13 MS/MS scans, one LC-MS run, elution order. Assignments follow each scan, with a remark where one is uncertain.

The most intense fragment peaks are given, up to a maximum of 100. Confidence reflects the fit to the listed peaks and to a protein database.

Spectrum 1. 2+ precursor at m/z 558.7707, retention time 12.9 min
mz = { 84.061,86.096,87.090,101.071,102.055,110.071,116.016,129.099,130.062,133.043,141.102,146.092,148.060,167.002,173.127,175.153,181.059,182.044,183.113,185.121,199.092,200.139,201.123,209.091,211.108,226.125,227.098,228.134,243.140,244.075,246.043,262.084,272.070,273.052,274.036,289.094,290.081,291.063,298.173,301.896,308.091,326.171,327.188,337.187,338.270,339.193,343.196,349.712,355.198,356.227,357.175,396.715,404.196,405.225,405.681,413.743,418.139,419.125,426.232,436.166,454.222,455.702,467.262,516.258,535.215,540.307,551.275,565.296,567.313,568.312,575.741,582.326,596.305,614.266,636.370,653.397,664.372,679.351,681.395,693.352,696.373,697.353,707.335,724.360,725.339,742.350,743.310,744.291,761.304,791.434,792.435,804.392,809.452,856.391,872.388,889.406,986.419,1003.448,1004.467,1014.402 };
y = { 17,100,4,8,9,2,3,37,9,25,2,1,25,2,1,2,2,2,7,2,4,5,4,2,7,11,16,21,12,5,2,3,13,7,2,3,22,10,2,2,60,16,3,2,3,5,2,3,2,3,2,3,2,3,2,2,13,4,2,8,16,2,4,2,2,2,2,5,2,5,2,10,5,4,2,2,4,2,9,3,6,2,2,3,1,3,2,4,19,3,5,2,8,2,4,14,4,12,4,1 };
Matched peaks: 86.096 = imm L/I | 101.071 = imm Q | 102.055 = imm E | 133.043 = imm C(cam) | 148.060 = y1 | 200.139 = a2 | 211.108 = b2-17 | 228.134 = b2 | 289.094 = internal QC[+57.0215] | 290.081 = y2-18 | 308.091 = y2 | 326.171 = internal PEV | 337.187 = internal KPE-18 | 355.198 = internal KPE | 356.227 = b3 | 357.175 = internal EVQ | 396.715 = b7-17^2 | 405.225 = b7^2 | 418.139 = y3-18 | 419.125 = y3-17 | 535.215 = y4 | 565.296 = b5-17 | 582.326 = b5 | 653.397 = a6 | 664.372 = b6-17 | 681.395 = b6 | 743.310 = y6-18 | 744.291 = y6-17 | 761.304 = y6 | 791.434 = b7-18 | 792.435 = b7-17 | 809.452 = b7 | 872.388 = y7-17 | 889.406 = y7 | 986.419 = y8-17 | 1003.448 = y8
Candidates, best first:
1. INKPEVQC[+57.0215]E: confident, 99%

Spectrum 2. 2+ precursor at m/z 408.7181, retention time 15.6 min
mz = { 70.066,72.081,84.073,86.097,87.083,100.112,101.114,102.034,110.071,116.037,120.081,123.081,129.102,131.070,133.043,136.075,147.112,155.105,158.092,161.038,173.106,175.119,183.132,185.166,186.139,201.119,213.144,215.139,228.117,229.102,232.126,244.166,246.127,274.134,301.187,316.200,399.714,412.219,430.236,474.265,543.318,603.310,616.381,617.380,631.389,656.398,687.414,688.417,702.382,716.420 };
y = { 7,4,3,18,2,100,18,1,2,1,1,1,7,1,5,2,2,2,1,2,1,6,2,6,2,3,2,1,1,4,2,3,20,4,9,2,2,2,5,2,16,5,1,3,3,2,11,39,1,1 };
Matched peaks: 70.066 = imm P | 86.097 = imm L/I | 129.102 = y1-18 | 133.043 = a1 | 147.112 = y1 | 244.166 = y2 | 246.127 = a2 | 301.187 = y3 | 399.714 = precursor-18^2 | 412.219 = y4-18 | 430.236 = y4 | 543.318 = y5 | 656.398 = y6
Candidates, best first:
1. C[+57.0215]IIEGPK: probable, 95%

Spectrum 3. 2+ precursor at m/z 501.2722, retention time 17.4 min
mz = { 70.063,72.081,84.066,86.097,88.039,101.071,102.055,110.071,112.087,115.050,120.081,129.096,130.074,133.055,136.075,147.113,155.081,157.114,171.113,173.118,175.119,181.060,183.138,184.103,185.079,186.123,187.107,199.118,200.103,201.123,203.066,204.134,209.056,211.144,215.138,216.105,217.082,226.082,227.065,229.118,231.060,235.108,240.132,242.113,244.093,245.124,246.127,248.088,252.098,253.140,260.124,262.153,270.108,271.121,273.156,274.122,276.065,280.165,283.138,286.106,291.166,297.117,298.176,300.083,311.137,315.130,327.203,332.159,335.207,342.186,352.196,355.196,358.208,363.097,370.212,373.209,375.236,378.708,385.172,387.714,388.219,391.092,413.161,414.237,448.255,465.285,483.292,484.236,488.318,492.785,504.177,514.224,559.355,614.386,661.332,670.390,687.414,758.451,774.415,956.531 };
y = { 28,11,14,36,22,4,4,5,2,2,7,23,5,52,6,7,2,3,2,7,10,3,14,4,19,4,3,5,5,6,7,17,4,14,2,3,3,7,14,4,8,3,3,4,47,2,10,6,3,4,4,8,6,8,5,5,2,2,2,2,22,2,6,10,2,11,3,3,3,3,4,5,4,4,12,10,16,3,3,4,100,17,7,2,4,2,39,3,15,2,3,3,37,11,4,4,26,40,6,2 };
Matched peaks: 86.097 = imm L/I | 88.039 = a1 | 101.071 = imm Q | 112.087 = imm R-17 | 175.119 = y1 | 226.082 = b2-18 | 227.065 = b2-17 | 244.093 = b2 | 245.124 = y2-17 | 262.153 = y2 | 297.117 = b3-18 | 315.130 = b3 | 335.207 = y6-18^2 | 358.208 = y3-17 | 375.236 = y3 | 488.318 = y4 | 514.224 = b5 | 559.355 = y5 | 670.390 = y6-17 | 687.414 = y6 | 758.451 = y7
Candidates, best first:
1. DQAQAILSR: confident, 99%

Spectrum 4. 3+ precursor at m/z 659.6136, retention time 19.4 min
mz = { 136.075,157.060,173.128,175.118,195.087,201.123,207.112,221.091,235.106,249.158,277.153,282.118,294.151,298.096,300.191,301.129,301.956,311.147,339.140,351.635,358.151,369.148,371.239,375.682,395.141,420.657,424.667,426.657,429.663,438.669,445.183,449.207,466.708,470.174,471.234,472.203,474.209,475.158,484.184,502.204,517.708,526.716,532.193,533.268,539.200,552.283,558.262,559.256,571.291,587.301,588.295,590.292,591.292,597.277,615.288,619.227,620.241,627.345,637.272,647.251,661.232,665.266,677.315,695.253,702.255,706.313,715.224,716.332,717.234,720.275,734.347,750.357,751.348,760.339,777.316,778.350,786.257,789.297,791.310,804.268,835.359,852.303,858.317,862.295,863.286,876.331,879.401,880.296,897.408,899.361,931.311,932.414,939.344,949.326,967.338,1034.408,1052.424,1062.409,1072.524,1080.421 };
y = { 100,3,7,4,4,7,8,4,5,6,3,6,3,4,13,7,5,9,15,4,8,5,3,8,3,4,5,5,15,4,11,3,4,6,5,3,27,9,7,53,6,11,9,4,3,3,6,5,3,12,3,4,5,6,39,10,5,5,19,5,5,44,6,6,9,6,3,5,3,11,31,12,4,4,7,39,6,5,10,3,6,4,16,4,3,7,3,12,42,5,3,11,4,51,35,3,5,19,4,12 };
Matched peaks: 136.075 = imm Y | 207.112 = a2 | 235.106 = b2 | 282.118 = internal SGH | 339.140 = internal GSGH | 351.635 = b6-18^2 | 358.151 = internal GHY | 395.141 = b3 | 445.183 = internal SGHY | 449.207 = y8^2 | 471.234 = internal GHYI | 532.193 = b4 | 533.268 = y4 | 590.292 = y5 | 619.227 = b5 | 716.332 = y7-18 | 720.275 = b6 | 734.347 = y7 | 791.310 = b14^2 | 862.295 = b7-18 | 879.401 = y8-18 | 897.408 = y8 | 939.344 = a8 | 949.326 = b8-18 | 967.338 = b8 | 1052.424 = a9 | 1062.409 = b9-18 | 1080.421 = b9
Candidates, best first:
1. YAC[+57.0215]HSTC[+57.0215]SIYGSGHYIT: confident, 99%

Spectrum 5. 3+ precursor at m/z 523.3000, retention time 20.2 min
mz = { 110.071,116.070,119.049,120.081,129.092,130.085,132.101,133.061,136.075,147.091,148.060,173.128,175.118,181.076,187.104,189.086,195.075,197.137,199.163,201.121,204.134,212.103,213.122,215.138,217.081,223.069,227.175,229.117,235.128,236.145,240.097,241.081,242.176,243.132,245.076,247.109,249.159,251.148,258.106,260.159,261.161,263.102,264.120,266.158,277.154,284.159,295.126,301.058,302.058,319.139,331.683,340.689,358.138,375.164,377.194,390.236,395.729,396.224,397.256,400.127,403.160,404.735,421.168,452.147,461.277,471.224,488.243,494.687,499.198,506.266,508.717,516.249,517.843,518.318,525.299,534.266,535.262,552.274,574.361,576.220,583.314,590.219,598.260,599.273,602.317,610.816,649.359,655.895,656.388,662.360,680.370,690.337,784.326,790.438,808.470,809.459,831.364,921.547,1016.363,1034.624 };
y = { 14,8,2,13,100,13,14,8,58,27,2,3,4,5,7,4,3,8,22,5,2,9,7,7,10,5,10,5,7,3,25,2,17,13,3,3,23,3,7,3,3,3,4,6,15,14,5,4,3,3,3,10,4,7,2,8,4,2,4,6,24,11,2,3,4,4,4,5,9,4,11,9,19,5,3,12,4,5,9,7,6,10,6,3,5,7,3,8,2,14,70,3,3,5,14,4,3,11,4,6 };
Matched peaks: 110.071 = imm H | 130.085 = y1-17 | 136.075 = imm Y | 240.097 = b2-18 | 241.081 = b2-17 | 258.106 = b2 | 266.158 = y2-18 | 331.683 = y6-18^2 | 340.689 = y6^2 | 390.236 = internal YII | 395.729 = y7-18^2 | 396.224 = y7-17^2 | 397.256 = y3 | 403.160 = b3-18 | 404.735 = y7^2 | 421.168 = b3 | 461.277 = y8^2 | 516.249 = b4-18 | 534.266 = b4 | 574.361 = y10^2 | 583.314 = y5 | 655.895 = y11^2 | 662.360 = y6-18 | 680.370 = y6 | 808.470 = y7 | 921.547 = y8 | 1034.624 = y9
Candidates, best first:
1. Q[+0.9840]QYIILKPGEIHK: probable, 95%
2. QQ[+0.9840]YIILKPGEIHK: unlikely, 5%

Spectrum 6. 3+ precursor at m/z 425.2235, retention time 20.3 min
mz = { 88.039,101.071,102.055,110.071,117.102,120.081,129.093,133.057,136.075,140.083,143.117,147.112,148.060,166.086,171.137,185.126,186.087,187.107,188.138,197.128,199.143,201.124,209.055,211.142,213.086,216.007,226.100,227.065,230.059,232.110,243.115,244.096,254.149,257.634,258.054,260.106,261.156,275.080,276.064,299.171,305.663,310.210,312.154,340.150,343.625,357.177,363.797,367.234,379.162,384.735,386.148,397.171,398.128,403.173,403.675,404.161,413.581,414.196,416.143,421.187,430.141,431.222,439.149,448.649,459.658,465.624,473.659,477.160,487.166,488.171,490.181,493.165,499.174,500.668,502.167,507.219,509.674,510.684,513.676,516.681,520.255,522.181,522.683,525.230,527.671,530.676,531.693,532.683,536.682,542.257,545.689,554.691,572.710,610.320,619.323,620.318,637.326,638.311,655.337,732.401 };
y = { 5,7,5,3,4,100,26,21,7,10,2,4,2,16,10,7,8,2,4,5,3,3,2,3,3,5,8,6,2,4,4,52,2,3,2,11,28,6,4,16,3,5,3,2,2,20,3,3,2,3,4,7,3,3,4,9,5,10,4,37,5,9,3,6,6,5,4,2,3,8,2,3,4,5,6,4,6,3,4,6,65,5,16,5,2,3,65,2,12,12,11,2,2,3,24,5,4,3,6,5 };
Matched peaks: 88.039 = a1 | 101.071 = imm Q | 147.112 = y1 | 227.065 = b2-17 | 244.096 = b2 | 261.156 = y2 | 299.171 = internal QLG | 340.150 = b3-17 | 357.177 = b3 | 397.171 = b4-17 | 403.173 = y3-18 | 404.161 = y3-17 | 414.196 = b4 | 421.187 = y3 | 520.255 = y4 | 525.230 = b5-17 | 542.257 = b5 | 619.323 = y5 | 637.326 = b6-18 | 638.311 = b6-17 | 655.337 = b6 | 732.401 = y6
Candidates, best first:
1. DQLGQIVVC[+57.0215]NK: confident, 99%

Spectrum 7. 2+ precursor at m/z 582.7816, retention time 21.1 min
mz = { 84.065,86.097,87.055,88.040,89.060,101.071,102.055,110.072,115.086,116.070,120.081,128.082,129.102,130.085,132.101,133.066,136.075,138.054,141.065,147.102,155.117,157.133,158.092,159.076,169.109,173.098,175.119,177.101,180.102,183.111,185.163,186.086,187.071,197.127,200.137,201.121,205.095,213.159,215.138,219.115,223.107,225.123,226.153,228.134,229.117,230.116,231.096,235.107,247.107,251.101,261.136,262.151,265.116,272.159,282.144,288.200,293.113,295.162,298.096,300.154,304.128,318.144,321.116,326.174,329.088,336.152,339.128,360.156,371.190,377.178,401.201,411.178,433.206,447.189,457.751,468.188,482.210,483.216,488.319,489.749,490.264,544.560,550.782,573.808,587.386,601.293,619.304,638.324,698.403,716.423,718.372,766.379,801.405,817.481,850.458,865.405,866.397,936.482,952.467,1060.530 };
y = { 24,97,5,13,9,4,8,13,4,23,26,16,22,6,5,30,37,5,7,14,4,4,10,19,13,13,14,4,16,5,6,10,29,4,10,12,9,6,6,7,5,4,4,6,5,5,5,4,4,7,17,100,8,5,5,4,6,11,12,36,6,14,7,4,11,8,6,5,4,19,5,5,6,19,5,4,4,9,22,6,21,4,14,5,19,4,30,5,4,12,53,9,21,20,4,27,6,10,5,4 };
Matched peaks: 86.097 = imm L/I | 88.040 = a1 | 102.055 = imm E | 158.092 = y1-17 | 159.076 = a2 | 175.119 = y1 | 187.071 = b2 | 201.121 = internal VE-28 | 229.117 = internal VE | 262.151 = y2 | 272.159 = a3 | 282.144 = b3-18 | 300.154 = b3 | 377.178 = y3 | 433.206 = y7^2 | 447.189 = b4 | 457.751 = y8-64^2 | 489.749 = y8^2 | 490.264 = y4 | 550.782 = precursor-64^2 | 601.293 = y5-18 | 619.304 = y5 | 718.372 = y6 | 801.405 = y7-64 | 865.405 = y7
Candidates, best first:
1. DALM[+15.9949]VELDSR: confident, 99%

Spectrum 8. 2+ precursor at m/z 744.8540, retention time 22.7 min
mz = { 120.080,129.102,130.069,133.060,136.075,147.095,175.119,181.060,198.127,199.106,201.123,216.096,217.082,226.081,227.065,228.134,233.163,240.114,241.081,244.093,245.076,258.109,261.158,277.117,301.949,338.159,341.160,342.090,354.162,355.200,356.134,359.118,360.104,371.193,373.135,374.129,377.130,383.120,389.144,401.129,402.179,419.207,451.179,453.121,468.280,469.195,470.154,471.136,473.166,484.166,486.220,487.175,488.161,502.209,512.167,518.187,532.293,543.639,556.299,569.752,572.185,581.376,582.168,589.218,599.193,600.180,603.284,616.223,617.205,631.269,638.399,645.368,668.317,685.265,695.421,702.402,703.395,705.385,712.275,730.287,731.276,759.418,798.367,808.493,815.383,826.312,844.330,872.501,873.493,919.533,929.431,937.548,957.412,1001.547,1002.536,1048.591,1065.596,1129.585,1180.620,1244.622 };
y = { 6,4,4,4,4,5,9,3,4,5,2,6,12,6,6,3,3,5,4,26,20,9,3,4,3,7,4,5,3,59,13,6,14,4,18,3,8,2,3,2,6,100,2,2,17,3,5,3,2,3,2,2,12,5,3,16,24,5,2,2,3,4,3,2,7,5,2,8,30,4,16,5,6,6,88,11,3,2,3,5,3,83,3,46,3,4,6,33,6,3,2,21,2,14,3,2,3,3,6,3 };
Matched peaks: 175.119 = y1 | 216.096 = internal DQ-28 | 217.082 = a2 | 227.065 = b2-18 | 228.134 = internal IGG | 244.093 = internal DQ | 245.076 = b2 | 258.109 = internal QE | 342.090 = b3-18 | 360.104 = b3 | 371.193 = internal QEI | 373.135 = internal EDQ | 402.179 = y3-17 | 419.207 = y3 | 470.154 = b4-18 | 471.136 = b4-17 | 486.220 = internal DQEI | 488.161 = b4 | 532.293 = y4 | 556.299 = y10-18^2 | 581.376 = y5-64 | 599.193 = b5-18 | 600.180 = b5-17 | 617.205 = b5 | 638.399 = y6-64 | 645.368 = y5 | 695.421 = y7-64 | 702.402 = y6 | 712.275 = b6-18 | 730.287 = b6 | 759.418 = y7 | 826.312 = b8-18 | 844.330 = b8 | 872.501 = y8 | 937.548 = y9-64 | 957.412 = b9 | 1001.547 = y9 | 1129.585 = y10 | 1244.622 = y11
Candidates, best first:
1. N[+0.9840]EDQEIGGIIPM[+15.9949]R: probable, 95%

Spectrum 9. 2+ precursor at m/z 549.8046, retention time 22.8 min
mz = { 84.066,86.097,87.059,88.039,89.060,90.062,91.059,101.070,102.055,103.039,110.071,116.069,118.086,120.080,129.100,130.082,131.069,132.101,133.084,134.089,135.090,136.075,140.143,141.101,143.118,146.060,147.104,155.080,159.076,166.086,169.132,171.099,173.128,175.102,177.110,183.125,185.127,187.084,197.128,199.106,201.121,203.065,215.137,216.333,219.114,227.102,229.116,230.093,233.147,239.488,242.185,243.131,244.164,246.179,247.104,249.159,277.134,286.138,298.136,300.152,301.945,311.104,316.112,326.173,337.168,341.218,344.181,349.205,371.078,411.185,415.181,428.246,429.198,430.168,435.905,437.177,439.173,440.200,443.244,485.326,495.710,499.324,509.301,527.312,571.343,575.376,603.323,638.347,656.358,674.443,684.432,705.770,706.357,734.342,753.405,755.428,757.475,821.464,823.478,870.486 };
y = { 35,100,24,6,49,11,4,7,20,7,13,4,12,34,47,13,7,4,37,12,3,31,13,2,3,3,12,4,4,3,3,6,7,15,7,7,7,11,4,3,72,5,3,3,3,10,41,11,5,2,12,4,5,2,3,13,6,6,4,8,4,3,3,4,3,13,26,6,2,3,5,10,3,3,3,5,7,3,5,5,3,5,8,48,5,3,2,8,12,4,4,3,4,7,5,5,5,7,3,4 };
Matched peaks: 86.097 = imm L/I | 102.055 = imm E | 118.086 = y1 | 201.121 = a2 | 229.116 = b2 | 286.138 = b3 | 300.152 = internal GEI | 316.112 = internal EGE | 326.173 = y3-18 | 344.181 = y3 | 415.181 = b4 | 428.246 = internal GEIK | 429.198 = internal EGEI | 443.244 = y4 | 571.343 = y5 | 638.347 = b6-18 | 656.358 = b6 | 684.432 = y6 | 755.428 = b7 | 870.486 = y8
Candidates, best first:
1. VEGEIKVPEV: confident, 99%

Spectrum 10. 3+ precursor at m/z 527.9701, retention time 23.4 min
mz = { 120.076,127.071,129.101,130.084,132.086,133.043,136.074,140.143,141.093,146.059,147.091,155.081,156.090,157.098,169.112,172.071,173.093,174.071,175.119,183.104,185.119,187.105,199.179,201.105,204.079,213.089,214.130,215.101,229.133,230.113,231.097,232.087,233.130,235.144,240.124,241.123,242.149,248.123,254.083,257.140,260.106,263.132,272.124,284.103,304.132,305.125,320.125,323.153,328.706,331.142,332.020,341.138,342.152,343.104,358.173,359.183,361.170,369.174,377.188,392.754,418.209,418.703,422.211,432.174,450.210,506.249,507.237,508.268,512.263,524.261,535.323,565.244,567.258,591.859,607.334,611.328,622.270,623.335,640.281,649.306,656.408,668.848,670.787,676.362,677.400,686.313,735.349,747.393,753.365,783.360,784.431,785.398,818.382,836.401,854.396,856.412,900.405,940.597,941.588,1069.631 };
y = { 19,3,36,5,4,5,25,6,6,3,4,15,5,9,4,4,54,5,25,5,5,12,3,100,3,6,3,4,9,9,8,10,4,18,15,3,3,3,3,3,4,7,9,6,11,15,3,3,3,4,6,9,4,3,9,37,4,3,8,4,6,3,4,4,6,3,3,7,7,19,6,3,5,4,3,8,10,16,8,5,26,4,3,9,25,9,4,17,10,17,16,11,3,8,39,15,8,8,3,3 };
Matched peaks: 175.119 = y1 | 328.706 = y6^2 | 392.754 = y7^2 | 535.323 = y10^2 | 591.859 = y11^2 | 656.408 = y6 | 677.400 = y13^2 | 940.597 = y9 | 1069.631 = y10
Candidates, best first:
1. DLGNLEGVKPAVLTR: likely, 70%

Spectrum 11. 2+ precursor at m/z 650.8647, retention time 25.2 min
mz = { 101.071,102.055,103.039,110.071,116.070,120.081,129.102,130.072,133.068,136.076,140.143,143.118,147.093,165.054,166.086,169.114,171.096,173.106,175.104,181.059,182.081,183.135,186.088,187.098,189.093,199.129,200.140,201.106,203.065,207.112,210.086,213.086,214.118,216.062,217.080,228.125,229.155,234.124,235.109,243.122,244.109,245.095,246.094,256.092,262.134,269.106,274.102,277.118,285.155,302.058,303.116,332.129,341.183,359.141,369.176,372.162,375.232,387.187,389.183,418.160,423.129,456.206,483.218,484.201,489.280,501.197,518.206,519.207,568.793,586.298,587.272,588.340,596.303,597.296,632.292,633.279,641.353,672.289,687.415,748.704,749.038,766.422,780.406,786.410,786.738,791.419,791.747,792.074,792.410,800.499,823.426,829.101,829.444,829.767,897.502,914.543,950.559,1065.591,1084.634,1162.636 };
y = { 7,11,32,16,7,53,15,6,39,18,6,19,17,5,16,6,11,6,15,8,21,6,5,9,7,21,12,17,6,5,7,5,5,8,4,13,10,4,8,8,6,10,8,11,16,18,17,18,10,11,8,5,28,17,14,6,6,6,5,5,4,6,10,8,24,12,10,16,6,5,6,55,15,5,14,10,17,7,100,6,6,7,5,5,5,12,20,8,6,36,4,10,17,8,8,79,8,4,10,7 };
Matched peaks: 102.055 = a1 | 217.080 = b2 | 256.092 = b3-18 | 274.102 = b3 | 285.155 = internal GIN | 369.176 = b4-18 | 375.232 = y3 | 387.187 = b4 | 483.218 = b5-18 | 484.201 = b5-17 | 489.280 = y4 | 588.340 = y5 | 596.303 = b6-18 | 597.296 = b6-17 | 687.415 = y6 | 800.499 = y7 | 897.502 = y8-17 | 914.543 = y8 | 1084.634 = y10
Candidates, best first:
1. ESGINIVVNISR: confident, 99%

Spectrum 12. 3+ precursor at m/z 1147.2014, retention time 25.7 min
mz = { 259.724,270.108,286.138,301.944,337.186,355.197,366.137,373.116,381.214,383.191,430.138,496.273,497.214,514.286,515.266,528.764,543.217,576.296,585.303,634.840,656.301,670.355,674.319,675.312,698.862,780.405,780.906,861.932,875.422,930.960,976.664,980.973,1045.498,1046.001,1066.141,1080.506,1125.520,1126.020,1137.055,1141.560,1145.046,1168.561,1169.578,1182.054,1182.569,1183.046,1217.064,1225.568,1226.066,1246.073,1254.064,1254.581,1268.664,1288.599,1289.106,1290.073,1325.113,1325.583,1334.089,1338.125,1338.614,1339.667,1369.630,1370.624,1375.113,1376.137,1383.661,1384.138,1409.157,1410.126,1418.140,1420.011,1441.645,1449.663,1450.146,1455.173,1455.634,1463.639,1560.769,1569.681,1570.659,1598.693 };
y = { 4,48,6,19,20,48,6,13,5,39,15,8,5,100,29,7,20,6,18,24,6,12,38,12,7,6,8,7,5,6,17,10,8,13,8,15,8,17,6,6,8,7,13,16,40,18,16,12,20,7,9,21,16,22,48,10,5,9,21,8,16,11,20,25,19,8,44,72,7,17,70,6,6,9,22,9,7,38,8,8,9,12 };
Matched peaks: 270.108 = internal PDG | 286.138 = internal PTS | 373.116 = internal C[+57.0215]PD | 383.191 = internal PDGL | 430.138 = internal C[+57.0215]PDG | 496.273 = y5-18 | 514.286 = y5 | 528.764 = b9^2 | 576.296 = b10-18^2 | 585.303 = b10^2 | 634.840 = b11^2 | 656.301 = y6-18 | 670.355 = b12^2 | 674.319 = y6 | 698.862 = b13^2 | 780.405 = b14^2 | 780.906 = b14^2 isotope | 861.932 = b15^2 | 980.973 = b17^2 | 1045.498 = b18^2 | 1046.001 = b18^2 isotope | 1125.520 = b19^2 | 1126.020 = b19^2 isotope | 1169.578 = b10 | 1182.054 = b20^2 | 1217.064 = b21-17^2 | 1225.568 = b21^2 | 1226.066 = b21^2 isotope | 1254.064 = b22^2 | 1268.664 = b11 | 1325.113 = b23-18^2 | 1325.583 = b23-17^2 | 1334.089 = b23^2 | 1375.113 = b24-17^2 | 1383.661 = b24^2 | 1455.173 = b25-17^2 | 1463.639 = b25^2 | 1569.681 = b27^2 | 1598.693 = y28-18^2
Candidates, best first:
1. KPRPTSC[+57.0215]QTLVAGYYHTEC[+57.0215]ISGC[+57.0215]VC[+57.0215]PDGLL: confident, 99%

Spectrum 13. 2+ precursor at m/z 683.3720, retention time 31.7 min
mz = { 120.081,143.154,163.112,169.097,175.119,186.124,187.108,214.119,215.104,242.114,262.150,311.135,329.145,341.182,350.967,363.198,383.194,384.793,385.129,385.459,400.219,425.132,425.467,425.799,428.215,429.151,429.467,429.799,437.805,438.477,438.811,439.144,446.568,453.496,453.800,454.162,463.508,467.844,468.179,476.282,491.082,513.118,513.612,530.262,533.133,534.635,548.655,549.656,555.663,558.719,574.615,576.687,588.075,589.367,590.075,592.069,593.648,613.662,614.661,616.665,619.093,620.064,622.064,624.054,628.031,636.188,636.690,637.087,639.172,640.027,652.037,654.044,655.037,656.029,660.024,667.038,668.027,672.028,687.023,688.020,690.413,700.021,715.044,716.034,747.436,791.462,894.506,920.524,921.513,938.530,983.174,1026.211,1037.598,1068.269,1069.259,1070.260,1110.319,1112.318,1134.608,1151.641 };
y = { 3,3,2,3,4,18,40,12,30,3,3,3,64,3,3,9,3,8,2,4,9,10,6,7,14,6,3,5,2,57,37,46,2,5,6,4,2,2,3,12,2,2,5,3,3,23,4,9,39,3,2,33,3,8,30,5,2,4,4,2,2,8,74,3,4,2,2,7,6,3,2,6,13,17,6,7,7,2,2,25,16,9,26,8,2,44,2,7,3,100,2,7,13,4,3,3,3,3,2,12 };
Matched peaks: 120.081 = imm F | 175.119 = y1 | 187.108 = a2 | 215.104 = b2 | 262.150 = y2 | 311.135 = b3-18 | 329.145 = b3 | 363.198 = y3 | 400.219 = a4 | 428.215 = b4 | 476.282 = y4 | 589.367 = y5 | 690.413 = y6 | 791.462 = y7 | 920.524 = y8-18 | 938.530 = y8 | 1037.598 = y9 | 1134.608 = y10-17 | 1151.641 = y10
Candidates, best first:
1. DVNVFTTILTSR: confident, 99%

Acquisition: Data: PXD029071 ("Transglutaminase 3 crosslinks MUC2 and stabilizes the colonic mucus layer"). The material is from Mus musculus. Recorded for this sample: strain: C57BL/6N; material: colonic mucus, MUC2 gel band; genotype: wild type. The digest was prepared with trypsin. Instrument | Q Exactive HF.